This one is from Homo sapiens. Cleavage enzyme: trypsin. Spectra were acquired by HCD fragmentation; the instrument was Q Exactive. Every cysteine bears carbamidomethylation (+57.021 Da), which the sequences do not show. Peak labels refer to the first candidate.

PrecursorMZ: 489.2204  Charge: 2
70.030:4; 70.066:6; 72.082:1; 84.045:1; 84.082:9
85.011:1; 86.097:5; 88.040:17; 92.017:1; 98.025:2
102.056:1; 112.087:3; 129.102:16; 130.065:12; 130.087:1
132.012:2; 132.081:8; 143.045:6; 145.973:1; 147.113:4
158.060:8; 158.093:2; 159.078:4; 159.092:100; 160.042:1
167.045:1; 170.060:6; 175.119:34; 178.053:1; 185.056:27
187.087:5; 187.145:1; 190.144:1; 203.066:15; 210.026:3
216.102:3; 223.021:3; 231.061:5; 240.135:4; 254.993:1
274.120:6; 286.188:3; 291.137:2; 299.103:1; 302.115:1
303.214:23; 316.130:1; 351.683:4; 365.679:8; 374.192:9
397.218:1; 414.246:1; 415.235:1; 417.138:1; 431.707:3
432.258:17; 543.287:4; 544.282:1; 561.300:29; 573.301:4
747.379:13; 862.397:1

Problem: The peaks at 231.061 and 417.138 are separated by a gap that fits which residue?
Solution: The separation is 186.077, consistent with tryptophan (W) at residue mass 186.079.

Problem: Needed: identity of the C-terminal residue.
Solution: Arginine, symbol R.

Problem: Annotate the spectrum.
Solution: {"y1": 175.12, "y2": 303.21, "y3": 432.26, "y4": 561.30, "y5": 747.38, "y5(2+)": 374.19, "y6(2+)": 431.71, "b2": 231.06, "b3": 417.14, "y1-17": 158.09, "y2-17": 286.19, "y3-18": 414.25, "y3-17": 415.24, "y4-18": 543.29, "y5-17(2+)": 365.68, "a1": 88.04, "a2": 203.07, "int(DW-28)": 274.12, "int(DW)": 302.12, "int(WE)": 316.13, "E-18 immonium": 84.05, "K-17 immonium": 84.08, "E immonium": 102.06, "R-17 immonium": 112.09, "W immonium": 159.09}

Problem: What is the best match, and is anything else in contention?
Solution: DDWEEKR (firm)